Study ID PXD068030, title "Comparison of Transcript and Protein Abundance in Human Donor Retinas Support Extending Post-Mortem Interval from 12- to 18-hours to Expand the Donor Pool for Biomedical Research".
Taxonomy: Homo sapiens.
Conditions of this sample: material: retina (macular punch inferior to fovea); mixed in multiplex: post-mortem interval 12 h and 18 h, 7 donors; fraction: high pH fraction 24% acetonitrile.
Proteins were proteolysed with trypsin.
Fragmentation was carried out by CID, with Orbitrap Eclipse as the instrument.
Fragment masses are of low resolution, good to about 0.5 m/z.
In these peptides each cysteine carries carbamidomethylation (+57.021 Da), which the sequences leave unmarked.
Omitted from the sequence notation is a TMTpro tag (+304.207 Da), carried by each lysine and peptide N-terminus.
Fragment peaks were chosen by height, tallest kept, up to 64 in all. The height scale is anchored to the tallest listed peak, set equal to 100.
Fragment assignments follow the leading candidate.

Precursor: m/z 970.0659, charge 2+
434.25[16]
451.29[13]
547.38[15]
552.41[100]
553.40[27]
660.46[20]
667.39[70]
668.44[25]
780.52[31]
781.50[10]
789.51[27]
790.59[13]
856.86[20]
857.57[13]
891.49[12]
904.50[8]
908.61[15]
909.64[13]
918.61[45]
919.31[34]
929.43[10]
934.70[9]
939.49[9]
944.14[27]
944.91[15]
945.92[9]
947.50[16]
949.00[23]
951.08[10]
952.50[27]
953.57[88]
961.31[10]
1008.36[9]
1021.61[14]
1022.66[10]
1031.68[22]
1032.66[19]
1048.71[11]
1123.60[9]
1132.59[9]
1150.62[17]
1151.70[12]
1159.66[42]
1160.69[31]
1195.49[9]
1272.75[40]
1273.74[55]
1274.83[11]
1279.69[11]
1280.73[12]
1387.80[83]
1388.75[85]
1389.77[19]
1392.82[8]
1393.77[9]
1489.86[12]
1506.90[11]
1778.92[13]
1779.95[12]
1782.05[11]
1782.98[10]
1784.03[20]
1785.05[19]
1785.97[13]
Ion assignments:
552.41	y2
1388.75	b9 isotope
1387.80	b9
667.39	y3
918.61	b5
1159.66	b7
1272.75	b8
1160.69	b7 isotope
780.52	y4
789.51	b4
553.40	y2 isotope
668.44	y3 isotope
1031.68	b6
660.46	b3
1150.62	y7
434.25	b1
908.61	y5
547.38	b2
1021.61	y6
451.29	y1
790.59	b4 isotope
1151.70	y7 isotope
1279.69	y8
961.31	parent-H2O 2+
781.50	y4 isotope
1022.66	y6 isotope
1392.82	y9
Shortlist:
1. EILEELQLN[+0.9840]TK [0.99]
PTMs: deamidation on N9
Molecular formula: C74[13C]14H149N15[15N]4O28
Monoisotopic mass: 1938.1171 Da
Precursor error: +0.1 ppm
Intensity explained: 56%
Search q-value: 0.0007
Protein: Recoverin (RCVRN, P35243)
Organism: Homo sapiens
Neutral mass: 1938.117 Da
Residues whose order the peaks leave open: none